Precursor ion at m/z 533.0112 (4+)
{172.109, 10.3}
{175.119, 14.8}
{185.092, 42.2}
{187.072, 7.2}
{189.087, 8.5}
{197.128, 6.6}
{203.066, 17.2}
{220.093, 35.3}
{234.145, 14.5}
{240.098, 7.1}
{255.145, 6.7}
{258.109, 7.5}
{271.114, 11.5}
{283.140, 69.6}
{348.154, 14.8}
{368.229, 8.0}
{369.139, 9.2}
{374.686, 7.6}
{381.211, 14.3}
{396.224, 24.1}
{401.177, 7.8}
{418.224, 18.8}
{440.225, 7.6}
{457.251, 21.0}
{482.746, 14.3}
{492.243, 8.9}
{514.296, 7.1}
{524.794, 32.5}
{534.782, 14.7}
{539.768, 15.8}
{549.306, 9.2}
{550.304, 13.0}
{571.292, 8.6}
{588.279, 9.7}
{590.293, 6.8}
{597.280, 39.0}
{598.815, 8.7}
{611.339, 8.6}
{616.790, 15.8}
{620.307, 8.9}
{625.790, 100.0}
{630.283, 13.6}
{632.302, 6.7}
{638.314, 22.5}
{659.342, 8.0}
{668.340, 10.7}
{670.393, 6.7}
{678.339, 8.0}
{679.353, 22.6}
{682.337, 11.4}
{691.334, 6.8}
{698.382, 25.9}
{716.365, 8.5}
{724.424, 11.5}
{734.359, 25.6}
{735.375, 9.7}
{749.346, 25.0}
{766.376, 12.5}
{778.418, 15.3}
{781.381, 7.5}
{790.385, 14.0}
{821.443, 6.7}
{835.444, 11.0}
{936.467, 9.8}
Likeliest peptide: ERDLLAHENDGLQEQFSK (prob. 99%)
Modifications: none
Calculated mass: 2128.0185 Da
Error: -1.3 ppm
Bonds covered: 11 of 17
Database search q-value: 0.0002
Matched peaks:
234.145 y2
374.686 y6-H2O²⁺
381.211 y3
401.177 b3
418.224 b7²⁺
440.225 y7²⁺
482.746 b8²⁺
492.243 y4-NH3
539.768 b9²⁺
588.279 b10-H2O²⁺
597.280 b10²⁺
616.790 b11-H2O²⁺
620.307 y5-H2O
625.790 b11²⁺
638.314 y5
682.337 b12²⁺
698.382 b6
749.346 y6-NH3
766.376 y6
835.444 b7
936.467 y8

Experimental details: Biological source: Mustela nigripes. Sample details: material: semen (pooled by diet group); method: C18 nanoLC 60 min, Orbitrap Exploris 480, data-dependent acquisition. Protein cleavage by trypsin.